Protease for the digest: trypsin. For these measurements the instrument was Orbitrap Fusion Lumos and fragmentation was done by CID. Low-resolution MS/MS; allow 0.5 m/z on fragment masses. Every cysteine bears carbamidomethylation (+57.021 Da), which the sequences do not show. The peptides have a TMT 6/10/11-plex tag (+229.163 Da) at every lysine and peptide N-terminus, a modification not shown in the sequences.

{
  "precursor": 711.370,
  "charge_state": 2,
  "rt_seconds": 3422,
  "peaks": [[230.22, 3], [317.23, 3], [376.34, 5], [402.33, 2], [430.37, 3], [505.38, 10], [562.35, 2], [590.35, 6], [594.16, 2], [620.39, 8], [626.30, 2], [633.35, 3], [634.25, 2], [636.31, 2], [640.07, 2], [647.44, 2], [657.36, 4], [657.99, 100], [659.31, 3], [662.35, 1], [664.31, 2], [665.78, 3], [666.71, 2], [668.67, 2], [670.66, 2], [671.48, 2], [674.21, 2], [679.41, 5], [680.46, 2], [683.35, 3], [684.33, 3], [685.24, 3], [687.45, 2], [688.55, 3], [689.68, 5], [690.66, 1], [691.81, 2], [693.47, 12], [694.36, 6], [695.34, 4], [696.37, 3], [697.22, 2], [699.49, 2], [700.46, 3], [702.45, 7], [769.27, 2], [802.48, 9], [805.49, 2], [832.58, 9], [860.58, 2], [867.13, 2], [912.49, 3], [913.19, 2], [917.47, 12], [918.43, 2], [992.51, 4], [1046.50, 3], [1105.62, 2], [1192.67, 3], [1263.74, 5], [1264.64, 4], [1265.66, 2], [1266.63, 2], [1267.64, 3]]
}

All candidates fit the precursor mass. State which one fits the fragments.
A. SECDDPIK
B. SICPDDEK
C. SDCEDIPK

B
Count the b and y ions that match: 4 for A, 13 for B and 4 for C.

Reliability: high
Annotated peaks: b1+ at 317.23, y1+ at 376.34, a2+ at 402.33, b2+ at 430.37, y2+ at 505.38, a3+ at 562.35, b3+ at 590.35, y3+ at 620.39, b4+ at 687.45, parent-H2O++ at 702.45, b5+ at 802.48, y5+ at 832.58, b6+ at 917.47, b6+ M+1 at 918.43, y6+ at 992.51, b7+ at 1046.50, y7+ at 1105.62